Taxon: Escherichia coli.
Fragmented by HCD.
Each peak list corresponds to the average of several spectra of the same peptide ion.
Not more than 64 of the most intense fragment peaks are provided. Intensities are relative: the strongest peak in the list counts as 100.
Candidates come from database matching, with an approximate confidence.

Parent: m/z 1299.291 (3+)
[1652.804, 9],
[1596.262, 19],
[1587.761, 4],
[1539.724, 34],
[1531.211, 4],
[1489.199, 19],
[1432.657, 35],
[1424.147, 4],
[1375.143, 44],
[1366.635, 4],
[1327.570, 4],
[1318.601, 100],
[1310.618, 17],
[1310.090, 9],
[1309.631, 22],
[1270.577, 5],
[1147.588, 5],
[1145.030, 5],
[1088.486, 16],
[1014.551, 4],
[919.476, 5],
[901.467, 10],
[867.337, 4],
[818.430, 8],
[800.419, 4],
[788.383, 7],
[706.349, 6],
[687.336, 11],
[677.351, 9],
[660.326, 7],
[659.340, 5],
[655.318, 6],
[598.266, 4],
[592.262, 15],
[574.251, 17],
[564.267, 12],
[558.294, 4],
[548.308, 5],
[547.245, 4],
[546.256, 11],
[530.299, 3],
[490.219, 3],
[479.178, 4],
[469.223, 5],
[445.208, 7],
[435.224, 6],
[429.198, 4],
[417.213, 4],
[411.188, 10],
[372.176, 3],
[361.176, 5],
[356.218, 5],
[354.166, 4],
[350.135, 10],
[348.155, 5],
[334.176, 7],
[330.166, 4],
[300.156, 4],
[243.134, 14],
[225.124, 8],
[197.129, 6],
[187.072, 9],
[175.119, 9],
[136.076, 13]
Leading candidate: ELEGYLLTLDIPSYLPVMTYC[Carbamidomethyl]DNQALREEMYR
ID confidence: almost certain, 99%
Alternatives: none in contention
Explained intensity: 85%
Residues the ladder does not order: E1-L2, P12-Y14, P16-D22, N23-E28, M30-Y31
Fragment matches: immonium Y 136.076, y1 175.119, int(EG) 187.072, int(PV) 197.129, b2-H2O 225.124, b2 243.134, int(LEG) 300.156, int(TLD) 330.166, int(GYL) 334.176, int(PSY) 348.155, int(EGY) 350.135, b3-H2O 354.166, b3 372.176, b4-H2O 411.188, b4 429.198, y3 469.223, int(PSYLP) 558.294, a5 564.267, b5-H2O 574.251, b5 592.262, y4 598.266, y10^2+ 655.318, b6-H2O 687.336, b7-H2O 800.419, b7 818.430, b8-H2O 901.467, b8 919.476, b9-H2O 1014.551, y17^2+ 1088.486, y18^2+ 1145.030, b10 1147.588, y10 1309.631, y21-NH3^2+ 1310.090, y10 iso1 1310.618, y21^2+ 1318.601, y22-NH3^2+ 1366.635, y22^2+ 1375.143, y23-NH3^2+ 1424.147, y23^2+ 1432.657, y24^2+ 1489.199, y25-NH3^2+ 1531.211, y25^2+ 1539.724, y26-NH3^2+ 1587.761, y26^2+ 1596.262, y27^2+ 1652.804